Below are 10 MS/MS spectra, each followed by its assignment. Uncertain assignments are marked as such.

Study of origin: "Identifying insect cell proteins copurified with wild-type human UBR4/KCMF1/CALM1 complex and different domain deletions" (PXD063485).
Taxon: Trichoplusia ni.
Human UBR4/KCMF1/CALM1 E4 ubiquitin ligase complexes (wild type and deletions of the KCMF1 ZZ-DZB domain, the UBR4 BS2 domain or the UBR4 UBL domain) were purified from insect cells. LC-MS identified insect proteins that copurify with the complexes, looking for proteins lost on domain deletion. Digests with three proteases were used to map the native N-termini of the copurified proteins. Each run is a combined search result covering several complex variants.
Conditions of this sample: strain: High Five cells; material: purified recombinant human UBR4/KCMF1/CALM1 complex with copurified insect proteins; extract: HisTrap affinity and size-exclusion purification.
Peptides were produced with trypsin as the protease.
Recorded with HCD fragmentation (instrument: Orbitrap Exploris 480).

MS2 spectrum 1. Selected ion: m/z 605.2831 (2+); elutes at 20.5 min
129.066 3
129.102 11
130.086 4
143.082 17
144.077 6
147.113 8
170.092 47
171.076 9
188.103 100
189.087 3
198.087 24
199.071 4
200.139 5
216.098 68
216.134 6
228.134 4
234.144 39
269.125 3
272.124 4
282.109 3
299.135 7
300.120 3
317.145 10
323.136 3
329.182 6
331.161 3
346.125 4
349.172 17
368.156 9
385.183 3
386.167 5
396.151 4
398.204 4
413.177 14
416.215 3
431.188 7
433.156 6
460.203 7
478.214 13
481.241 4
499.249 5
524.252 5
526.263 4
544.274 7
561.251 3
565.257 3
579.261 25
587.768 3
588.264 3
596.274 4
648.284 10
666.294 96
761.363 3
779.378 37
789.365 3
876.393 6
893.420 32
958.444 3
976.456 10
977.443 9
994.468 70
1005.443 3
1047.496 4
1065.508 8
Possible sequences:
* [Carbamidomethyl]-SATNISTEDSK	75%
* something else	25%
Ions assigned: a2 188.103 | y6 666.294 | y9 994.468 | b2 216.098 | y2 234.144 | y7 779.378 | y8 893.420 | y5 579.261 | b2-H2O 198.087 | y3 349.172 | b4-H2O 413.177 | y4 478.214 | y1-H2O 129.102 | y9-H2O 976.456 | y6-H2O 648.284 | b3 317.145 | int ST-H2O 171.076 | y9-NH3 977.443 | y10 1065.508 | y1 147.113 | y4-H2O 460.203 | b5 544.274 | b3-H2O 299.135 | b4 431.188 | int STED 433.156 | int TNI 329.182 | y2-H2O 216.134 | y8-NH3 876.393 | y10-H2O^2+ 524.252 | int NI-CO 200.139 | parent-H2O^2+ 596.274 | int NI 228.134 | b5-H2O 526.263 | y1-NH3 130.086 | int TED 346.125 | y10-H2O 1047.496 | y7-H2O 761.363 | y5-H2O 561.251 | y3-H2O 331.161 | int TNIS 416.215 | int ST 189.087

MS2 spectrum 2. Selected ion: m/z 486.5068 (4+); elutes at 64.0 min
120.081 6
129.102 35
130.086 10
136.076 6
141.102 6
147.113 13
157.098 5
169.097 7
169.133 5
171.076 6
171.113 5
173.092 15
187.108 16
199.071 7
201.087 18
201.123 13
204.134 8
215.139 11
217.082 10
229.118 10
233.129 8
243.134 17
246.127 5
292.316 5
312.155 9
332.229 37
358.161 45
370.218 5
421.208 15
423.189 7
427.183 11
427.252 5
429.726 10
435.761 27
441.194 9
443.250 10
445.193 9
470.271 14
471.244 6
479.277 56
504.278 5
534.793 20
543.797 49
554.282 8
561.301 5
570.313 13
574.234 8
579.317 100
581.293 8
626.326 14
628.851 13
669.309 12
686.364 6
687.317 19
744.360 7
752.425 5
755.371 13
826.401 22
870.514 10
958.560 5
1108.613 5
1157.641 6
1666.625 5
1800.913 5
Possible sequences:
* IEDLTDVAESPLRGDK[Carbamidomethyl]K	70%
* something else	30%
Ions assigned: y10^2+ 579.317 | y8^2+ 479.277 | y9^2+ 543.797 | b3 358.161 | y2 332.229 | y1-H2O 129.102 | y7^2+ 435.761 | y9-H2O^2+ 534.793 | b6 687.317 | int AE 201.087 | b2 243.134 | int AE-CO 173.092 | y8-H2O^2+ 470.271 | y1 147.113 | int DL-CO 201.123 | y11^2+ 628.851 | y10-H2O^2+ 570.313 | b6-H2O 669.309 | a2 215.139 | int TD 217.082 | int DL 229.118 | a4 443.250 | y1-NH3 130.086 | y7 870.514 | int DLTD 445.193 | b5-H2O 554.282 | int TD-H2O 199.071 | b4 471.244 | y12^2+ 686.364 | y7-NH3^2+ 427.252 | int VA 171.113 | y4 504.278

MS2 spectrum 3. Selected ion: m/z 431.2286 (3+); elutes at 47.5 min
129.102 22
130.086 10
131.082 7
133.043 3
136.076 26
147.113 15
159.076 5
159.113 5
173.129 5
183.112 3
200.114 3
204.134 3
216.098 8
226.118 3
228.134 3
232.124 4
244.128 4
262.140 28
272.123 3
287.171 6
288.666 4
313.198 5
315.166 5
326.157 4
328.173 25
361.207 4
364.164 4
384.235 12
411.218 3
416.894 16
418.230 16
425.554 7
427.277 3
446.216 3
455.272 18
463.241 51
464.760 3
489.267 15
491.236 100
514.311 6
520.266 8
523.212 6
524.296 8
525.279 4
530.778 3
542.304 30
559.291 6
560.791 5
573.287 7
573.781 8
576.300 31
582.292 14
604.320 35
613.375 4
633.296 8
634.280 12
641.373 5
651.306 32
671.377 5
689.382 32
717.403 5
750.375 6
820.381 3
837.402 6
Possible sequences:
* [Carbamyl]-RLAASVMRC[Carbamidomethyl]GK	85%
* something else	15%
Theoretical neutral mass: 1290.6649 Da | Bond coverage: 10 of 10 | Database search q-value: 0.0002
Ions assigned: y5 651.306 | b5 542.304 | y1-H2O 129.102 | b4 455.272 | y1 147.113 | y5-NH3 634.280 | b3 384.235 | y1-NH3 130.086 | y4 520.266 | b5-H2O 524.296 | parent-NH3^3+ 425.554 | b10^2+ 573.287 | a5 514.311 | y7 837.402 | y6 750.375 | b6 641.373 | b2 313.198 | y3 364.164 | b5-NH3 525.279 | a6 613.375 | y5^2+ 326.157 | b1 200.114 | y2 204.134 | a4 427.277 | y7-NH3 820.381 | imm. C(cam) 133.043 | y8-NH3^2+ 446.216 | b8^2+ 464.760

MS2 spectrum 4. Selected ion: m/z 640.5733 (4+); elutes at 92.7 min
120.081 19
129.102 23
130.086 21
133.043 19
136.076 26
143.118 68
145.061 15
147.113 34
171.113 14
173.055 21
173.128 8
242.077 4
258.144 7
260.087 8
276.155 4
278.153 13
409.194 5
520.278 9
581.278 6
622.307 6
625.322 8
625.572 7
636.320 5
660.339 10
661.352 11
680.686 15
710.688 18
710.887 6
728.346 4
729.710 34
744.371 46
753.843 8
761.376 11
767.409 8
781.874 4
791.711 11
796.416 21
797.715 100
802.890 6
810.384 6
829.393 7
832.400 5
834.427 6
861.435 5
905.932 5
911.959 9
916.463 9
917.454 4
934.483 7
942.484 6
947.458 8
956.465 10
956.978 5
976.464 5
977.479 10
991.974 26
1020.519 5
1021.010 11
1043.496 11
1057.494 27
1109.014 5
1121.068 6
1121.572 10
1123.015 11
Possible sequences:
* [Carbamyl]-ESIFYRHYVTVTC[Carbamidomethyl]RLAPFEK	90%
Theoretical neutral mass: 2558.2740 Da | Bond coverage: 11 of 19 | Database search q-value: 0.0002
Ions assigned: y1 147.113 | y17^3+ 729.710 | imm. Y 136.076 | y1-H2O 129.102 | y19^3+ 796.416 | y1-NH3 130.086 | b1 173.055 | imm. F 120.081 | imm. C(cam) 133.043 | a1 145.061 | b12-H2O^2+ 761.376 | y11^2+ 661.352 | y9 1121.572 | y4 520.278 | y18^3+ 767.409 | b2 260.087 | y2-H2O 258.144 | y12^2+ 710.887 | y8 1020.519 | parent-NH3^4+ 636.320 | b7 976.464 | y2 276.155 | b2-H2O 242.077

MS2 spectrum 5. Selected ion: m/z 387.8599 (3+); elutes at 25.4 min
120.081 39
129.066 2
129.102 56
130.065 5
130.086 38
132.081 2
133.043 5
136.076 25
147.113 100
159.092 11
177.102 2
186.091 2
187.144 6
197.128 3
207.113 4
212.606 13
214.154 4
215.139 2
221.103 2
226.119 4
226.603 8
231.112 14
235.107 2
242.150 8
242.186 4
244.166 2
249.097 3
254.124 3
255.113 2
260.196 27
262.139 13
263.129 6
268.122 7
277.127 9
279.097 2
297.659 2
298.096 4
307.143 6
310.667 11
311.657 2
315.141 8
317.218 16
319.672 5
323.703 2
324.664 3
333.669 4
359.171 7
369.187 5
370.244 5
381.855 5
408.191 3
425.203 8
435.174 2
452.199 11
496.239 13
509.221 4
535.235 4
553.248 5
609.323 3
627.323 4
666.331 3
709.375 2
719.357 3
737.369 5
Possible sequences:
* [Carbamyl]-DRHTLAYDK	45%
* something else	55%
Ions assigned: y1 147.113 | y1-H2O 129.102 | y1-NH3 130.086 | imm. Y 136.076 | y4 496.239 | y2 262.139 | b3 452.199 | b4^2+ 277.127 | b2 315.141 | b3^2+ 226.603 | y3 425.203 | b4-H2O^2+ 268.122 | int TL-CO 187.144 | b4 553.248 | parent-H2O^3+ 381.855 | b6^2+ 369.187 | b6 737.369 | b5^2+ 333.669 | int AY-CO 207.113 | b4-H2O 535.235 | y5 609.323 | b5-H2O^2+ 324.664 | int TL-H2O 197.128 | b6-H2O 719.357 | b5 666.331 | int YD 279.097 | b3-NH3 435.174 | int TL 215.139 | a6 709.375 | int AY 235.107

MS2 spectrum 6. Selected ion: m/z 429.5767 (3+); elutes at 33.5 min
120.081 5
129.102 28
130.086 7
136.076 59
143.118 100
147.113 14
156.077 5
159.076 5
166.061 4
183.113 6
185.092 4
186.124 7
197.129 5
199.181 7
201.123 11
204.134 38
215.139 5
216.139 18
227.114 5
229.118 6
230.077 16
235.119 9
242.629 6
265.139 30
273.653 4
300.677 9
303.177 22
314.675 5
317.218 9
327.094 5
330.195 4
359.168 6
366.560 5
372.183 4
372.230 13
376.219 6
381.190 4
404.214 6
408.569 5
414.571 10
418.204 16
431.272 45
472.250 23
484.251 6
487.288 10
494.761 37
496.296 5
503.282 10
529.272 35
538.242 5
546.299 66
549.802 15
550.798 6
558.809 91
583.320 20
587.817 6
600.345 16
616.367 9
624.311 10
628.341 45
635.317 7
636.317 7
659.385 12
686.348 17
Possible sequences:
* [Carbamidomethyl]-ISRDVLDGARK	70%
* something else	30%
Ions assigned: a1 143.118 | y10^2+ 558.809 | y5 546.299 | y4 431.272 | b5 628.341 | b4 529.272 | b4^2+ 265.139 | y1-H2O 129.102 | y4^2+ 216.139 | a5 600.345 | y10-H2O^2+ 549.802 | y1 147.113 | y6 659.385 | int LD-CO 201.123 | y1-NH3 130.086 | int SRD 359.168 | int LD 229.118 | b5^2+ 314.675 | y6^2+ 330.195 | y5^2+ 273.653

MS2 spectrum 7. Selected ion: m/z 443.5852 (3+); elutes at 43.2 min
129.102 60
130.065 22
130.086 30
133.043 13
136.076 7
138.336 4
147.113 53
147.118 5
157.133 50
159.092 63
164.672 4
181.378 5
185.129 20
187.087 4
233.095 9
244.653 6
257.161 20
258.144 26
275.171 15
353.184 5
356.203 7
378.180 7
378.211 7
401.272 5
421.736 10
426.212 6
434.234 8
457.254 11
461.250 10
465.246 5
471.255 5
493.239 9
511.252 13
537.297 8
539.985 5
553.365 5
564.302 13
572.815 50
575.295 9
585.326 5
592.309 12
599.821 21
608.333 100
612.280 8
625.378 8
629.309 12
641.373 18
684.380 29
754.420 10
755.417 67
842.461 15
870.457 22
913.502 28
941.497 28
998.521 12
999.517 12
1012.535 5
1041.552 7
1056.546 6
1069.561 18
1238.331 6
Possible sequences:
* [Carbamyl]-RRSQLADAQLK	65%
* something else	35%
Ions assigned: b6 755.417 | y1-H2O 129.102 | y1 147.113 | y1-NH3 130.086 | b5 684.380 | a8 913.502 | b8 941.497 | b7 870.457 | b9 1069.561 | a7 842.461 | a9 1041.552 | b6^2+ 378.211 | b8^2+ 471.255

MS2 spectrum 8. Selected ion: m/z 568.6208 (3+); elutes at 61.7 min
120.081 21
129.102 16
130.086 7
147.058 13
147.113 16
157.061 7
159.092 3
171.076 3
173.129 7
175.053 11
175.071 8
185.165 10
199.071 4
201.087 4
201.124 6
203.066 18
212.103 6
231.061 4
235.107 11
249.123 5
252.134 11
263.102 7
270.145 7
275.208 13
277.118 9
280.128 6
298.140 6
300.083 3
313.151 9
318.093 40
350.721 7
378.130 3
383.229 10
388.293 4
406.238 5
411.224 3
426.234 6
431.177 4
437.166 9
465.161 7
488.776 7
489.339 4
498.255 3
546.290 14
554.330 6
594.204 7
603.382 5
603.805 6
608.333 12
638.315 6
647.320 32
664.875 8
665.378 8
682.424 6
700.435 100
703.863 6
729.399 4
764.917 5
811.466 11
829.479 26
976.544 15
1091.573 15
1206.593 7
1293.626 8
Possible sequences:
* [Glu->pyro-Glu]-ESVISDDFEPNTIKK	70%
* something else	30%
Ions assigned: y6 700.435 | int SDD 318.093 | y11^2+ 647.320 | y7 829.479 | imm. F 120.081 | int SD 203.066 | y1 147.113 | y1-H2O 129.102 | y8 976.544 | y9 1091.573 | y9^2+ 546.290 | y2 275.208 | int DF-CO 235.107 | y7-H2O 811.466 | a4 383.229 | int FE 277.118 | int PNT 313.151 | y11 1293.626 | int SD-CO 175.071 | y1-NH3 130.086 | int IS-CO 173.129 | y8^2+ 488.776 | y10 1206.593 | int DF 263.102 | a3 270.145 | y6^2+ 350.721 | int SDDF 465.161 | int IS 201.124 | b3-H2O 280.128 | b3 298.140 | int PNTI 426.234 | y12^2+ 703.863 | y6-H2O 682.424 | int PN 212.103 | y10^2+ 603.805 | y11-H2O^2+ 638.315 | int PNTIK 554.330 | int FE-CO 249.123 | y5 603.382 | y7-H2O^2+ 406.238 | y4 489.339 | int DD 231.061 | y3 388.293 | int ISDD 431.177 | b2 199.071 | a2 171.076 | b4 411.224 | int DDF 378.130 | int SDD-H2O 300.083 | b5 498.255

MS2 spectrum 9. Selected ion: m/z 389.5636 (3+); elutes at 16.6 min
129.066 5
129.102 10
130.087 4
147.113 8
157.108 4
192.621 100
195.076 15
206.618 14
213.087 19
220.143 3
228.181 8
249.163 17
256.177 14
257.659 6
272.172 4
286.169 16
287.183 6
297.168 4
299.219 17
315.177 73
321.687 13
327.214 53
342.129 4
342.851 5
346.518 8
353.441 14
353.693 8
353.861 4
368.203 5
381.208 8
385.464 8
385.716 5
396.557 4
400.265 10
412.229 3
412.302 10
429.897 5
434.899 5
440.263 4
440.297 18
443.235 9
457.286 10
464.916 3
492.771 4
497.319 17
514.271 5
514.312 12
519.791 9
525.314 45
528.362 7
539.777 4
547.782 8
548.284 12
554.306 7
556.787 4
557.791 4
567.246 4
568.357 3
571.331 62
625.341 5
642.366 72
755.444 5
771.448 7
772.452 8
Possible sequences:
* [Carbamidomethyl]-RTPIAGGPRGK	70%
* something else	30%
Ions assigned: b2 315.177 | y7 642.366 | y6 571.331 | b4 525.314 | a4 497.319 | y6^2+ 286.169 | b3^2+ 206.618 | y7^2+ 321.687 | y5 514.312 | y1-H2O 129.102 | y4 457.286 | y1 147.113 | y6-NH3 554.306 | a2 287.183 | y5^2+ 257.659 | y7-NH3 625.341 | int GGPR 368.203 | int AG 129.066 | y8 755.444 | y4-NH3 440.263 | b2-H2O 297.168 | y1-NH3 130.087 | b3 412.229

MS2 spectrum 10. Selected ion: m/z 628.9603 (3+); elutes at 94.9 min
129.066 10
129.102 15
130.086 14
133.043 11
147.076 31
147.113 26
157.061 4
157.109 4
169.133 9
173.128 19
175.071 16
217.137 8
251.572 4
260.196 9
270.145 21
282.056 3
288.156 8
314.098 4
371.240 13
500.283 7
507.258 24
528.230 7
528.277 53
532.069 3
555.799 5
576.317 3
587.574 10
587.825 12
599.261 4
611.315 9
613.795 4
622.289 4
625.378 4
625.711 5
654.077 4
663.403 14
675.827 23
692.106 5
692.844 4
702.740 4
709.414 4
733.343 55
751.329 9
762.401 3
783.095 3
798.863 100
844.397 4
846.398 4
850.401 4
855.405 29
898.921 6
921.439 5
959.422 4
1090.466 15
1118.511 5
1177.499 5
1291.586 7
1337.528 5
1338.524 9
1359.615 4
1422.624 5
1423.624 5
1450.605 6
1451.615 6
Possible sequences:
* SSIMDC[Carbamidomethyl]LRAVEDSC[Carbamidomethyl]IK at M+1	99%
Theoretical neutral mass: 1882.8587 Da | Bond coverage: 12 of 15 | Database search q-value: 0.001
Ions assigned: y13^2+ 798.863 | y12^2+ 733.343 | a2 147.076 | y14^2+ 855.405 | y1 147.113 | y4 507.258 | y11^2+ 675.827 | b3-H2O 270.145 | b2 175.071 | y1-H2O 129.102 | y1-NH3 130.086 | imm. C(cam) 133.043 | y2 260.196 | y6 751.329 | b3 288.156 | y15^2+ 898.921 | y8 921.439 | y5 622.289 | b2-H2O 157.061 | b12-H2O 1359.615 | y7 850.401 | y14-H2O^2+ 846.398